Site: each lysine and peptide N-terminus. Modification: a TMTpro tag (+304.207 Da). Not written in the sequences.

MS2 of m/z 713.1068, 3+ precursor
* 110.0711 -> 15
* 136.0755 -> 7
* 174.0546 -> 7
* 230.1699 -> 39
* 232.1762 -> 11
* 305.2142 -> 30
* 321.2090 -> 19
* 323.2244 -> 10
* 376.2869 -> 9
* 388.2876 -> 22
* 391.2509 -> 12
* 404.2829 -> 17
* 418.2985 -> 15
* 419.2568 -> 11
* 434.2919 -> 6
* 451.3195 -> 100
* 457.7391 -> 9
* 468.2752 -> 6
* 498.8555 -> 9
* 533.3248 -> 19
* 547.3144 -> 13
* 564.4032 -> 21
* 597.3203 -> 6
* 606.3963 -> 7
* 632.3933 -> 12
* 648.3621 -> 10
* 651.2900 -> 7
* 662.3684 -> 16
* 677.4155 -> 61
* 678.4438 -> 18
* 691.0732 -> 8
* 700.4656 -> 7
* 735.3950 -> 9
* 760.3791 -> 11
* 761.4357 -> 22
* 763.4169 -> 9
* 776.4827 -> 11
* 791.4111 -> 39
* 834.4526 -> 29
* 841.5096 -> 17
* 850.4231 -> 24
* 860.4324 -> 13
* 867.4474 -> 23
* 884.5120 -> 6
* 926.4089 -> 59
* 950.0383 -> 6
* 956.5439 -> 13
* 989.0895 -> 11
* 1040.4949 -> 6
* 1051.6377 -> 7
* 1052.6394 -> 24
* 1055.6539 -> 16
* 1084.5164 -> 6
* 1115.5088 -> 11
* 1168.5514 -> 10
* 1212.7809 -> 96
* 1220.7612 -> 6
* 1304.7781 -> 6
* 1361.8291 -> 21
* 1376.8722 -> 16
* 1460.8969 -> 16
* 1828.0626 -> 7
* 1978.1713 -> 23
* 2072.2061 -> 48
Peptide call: VEVEPAKVPEK
Probability correct: 99%
Chemical formula: C79[13C]21H168N16[15N]6O27
Precursor error: +0.5 ppm
Matched intensity: 29%
Bond coverage: 7 of 10
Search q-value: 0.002
Protein match: Titin (Ttn, A2ASS6)
Species: Mus musculus
Fragment annotation: cleaved tag 305.2142, a1 376.2869, b1 404.2829, y1-NH3 434.2919, y1 451.3195, b2 533.3248, b3 632.3933, y3 677.4155, internal-PAKV 700.4656, b4 761.4357, y4 776.4827, b7 1361.8291, y7 1376.8722, b8 1460.8969

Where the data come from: organism=Mus musculus. The sample: strain: C57BL/6J; genotype: wild type; mixed in run: ages 6, 15, 24 and 30 months. Cleaved with trypsin. The mass spectrometer used for acquisition was Orbitrap Fusion Lumos.